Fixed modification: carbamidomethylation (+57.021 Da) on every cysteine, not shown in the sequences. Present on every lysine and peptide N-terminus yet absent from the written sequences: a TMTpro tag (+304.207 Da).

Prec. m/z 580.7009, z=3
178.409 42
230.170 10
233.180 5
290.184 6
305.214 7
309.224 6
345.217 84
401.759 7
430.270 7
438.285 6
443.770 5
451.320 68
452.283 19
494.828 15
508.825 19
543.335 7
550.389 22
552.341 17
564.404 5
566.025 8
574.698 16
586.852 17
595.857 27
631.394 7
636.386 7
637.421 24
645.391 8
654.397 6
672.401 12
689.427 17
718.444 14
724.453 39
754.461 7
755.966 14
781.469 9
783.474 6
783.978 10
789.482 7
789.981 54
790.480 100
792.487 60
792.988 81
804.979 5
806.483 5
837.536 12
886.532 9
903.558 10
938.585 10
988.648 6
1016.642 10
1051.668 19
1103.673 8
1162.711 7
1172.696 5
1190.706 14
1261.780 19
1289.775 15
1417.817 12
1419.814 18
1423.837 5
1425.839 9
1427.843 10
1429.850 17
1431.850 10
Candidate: RIDITLSSVK [very strong]
Mods: only the fixed ones; Chemical formula: C65[13C]14H140N16[15N]4O22; Calculated mass: 1739.0802 Da; Bonds covered: 7 of 9; Source protein: Galectin-3-binding protein (LGALS3BP, Q08380); Species: Homo sapiens; Measured neutral mass: 1739.081 Da
Marked peaks:
345.217	b(3)++
451.320	y(1)
724.453	y(4)
595.857	b(8)++
637.421	y(3)
550.389	y(2)
508.825	b(6)++
1051.668	y(7)
1261.780	y(9)-H2O
452.283	b(5)++
586.852	b(8)-H2O++
689.427	b(3)
552.341	b(7)++
574.698	precursor-H2O+++
1289.775	b(9)
1190.706	b(8)
672.401	b(3)-NH3
837.536	y(5)
1016.642	b(6)
903.558	b(5)
938.585	y(6)
886.532	b(5)-NH3
1103.673	b(7)
645.391	b(9)++
1162.711	a(8)
543.335	b(7)-H2O++
305.214	cleaved tag
401.759	b(4)++
636.386	b(9)-H2O++
631.394	y(9)-H2O++
988.648	a(6)
443.770	b(5)-NH3++
1172.696	b(8)-H2O

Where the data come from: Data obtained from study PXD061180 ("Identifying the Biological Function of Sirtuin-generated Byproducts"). Sample source (organism): Homo sapiens. Experimental condition: strain: HCT116; material: cell lysate; extract: soluble fraction after 48-58 °C heat gradient; multiplexed treatments: water control, O-acetyl-ADP-ribose, ADP-ribose, nicotinamide, NAD, AMP (1 mM each). The proteins were cleaved with trypsin. Spectra were recorded on Orbitrap Fusion Lumos using HCD fragmentation.